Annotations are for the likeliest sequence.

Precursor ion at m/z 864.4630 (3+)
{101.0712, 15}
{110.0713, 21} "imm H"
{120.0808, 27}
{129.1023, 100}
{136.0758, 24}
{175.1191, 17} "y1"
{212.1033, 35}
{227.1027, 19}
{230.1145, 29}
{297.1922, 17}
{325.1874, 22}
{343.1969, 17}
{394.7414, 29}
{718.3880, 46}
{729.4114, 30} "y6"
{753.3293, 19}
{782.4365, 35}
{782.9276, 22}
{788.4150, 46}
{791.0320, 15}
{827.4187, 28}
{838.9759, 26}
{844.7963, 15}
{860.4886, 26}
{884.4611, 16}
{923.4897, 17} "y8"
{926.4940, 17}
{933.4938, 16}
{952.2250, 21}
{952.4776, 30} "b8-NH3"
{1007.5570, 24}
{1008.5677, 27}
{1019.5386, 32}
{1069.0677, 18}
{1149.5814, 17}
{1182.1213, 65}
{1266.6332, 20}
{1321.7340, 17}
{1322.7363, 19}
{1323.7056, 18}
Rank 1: KTPEVWDILEEVTKGHPVMLNR
Reliability: 60%
Other candidates: another sequence or form (40%)
Measured neutral mass: 2590.367 Da

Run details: The sample comes from Akkermansia muciniphila ATCC BAA-835. Sample conditions: strain: MucT (ATCC BAA-835); material: cells; medium: basal medium; treatment: vehicle control; time: 12 h. Proteolytic enzyme: trypsin. Instrument used: Orbitrap Exploris 480. Fragmentation used: HCD.